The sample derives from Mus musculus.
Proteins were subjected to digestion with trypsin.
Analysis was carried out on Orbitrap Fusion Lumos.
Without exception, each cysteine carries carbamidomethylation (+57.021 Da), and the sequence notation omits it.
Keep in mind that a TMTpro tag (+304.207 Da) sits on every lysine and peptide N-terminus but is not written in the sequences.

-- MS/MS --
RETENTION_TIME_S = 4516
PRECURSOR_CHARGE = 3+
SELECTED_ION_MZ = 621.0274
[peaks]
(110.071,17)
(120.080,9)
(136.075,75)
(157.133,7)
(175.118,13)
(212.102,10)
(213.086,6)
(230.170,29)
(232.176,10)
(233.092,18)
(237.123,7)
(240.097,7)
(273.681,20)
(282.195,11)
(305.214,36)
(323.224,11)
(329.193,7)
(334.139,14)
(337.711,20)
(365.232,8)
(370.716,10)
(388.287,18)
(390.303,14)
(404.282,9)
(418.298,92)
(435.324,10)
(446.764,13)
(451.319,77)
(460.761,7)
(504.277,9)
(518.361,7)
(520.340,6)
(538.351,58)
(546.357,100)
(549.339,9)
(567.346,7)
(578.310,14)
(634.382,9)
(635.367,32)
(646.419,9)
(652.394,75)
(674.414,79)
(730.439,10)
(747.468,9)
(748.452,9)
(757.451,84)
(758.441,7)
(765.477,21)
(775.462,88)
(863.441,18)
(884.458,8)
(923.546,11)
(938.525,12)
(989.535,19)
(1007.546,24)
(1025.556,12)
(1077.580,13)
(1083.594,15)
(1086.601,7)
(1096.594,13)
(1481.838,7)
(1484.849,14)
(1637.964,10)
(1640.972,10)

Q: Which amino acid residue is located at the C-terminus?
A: Lysine, symbol K.

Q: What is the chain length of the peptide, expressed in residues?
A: 11 residues in total.

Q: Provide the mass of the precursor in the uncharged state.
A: It comes to 1860.060 Da, via (m/z − 1.00728) × 3.

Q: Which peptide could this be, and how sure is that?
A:
1) LQQTYSALNSK | confident

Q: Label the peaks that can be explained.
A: 136.08 (immonium Y), 305.21 (tag ion), 390.30 (a1), 418.30 (b1), 451.32 (y1), 518.36 (a2), 520.34 (y2-H2O), 538.35 (y2), 546.36 (b2), 634.38 (y3-H2O), 635.37 (y3-NH3), 646.42 (a3), 652.39 (y3), 674.41 (b3), 747.47 (y4-H2O), 748.45 (y4-NH3), 757.45 (b4-H2O), 758.44 (b4-NH3), 765.48 (y4), 775.46 (b4), 923.55 (y6), 938.53 (b5), 1007.55 (b6-H2O), 1025.56 (b6), 1086.60 (y7), 1096.59 (b7)

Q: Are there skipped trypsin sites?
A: Zero missed sites.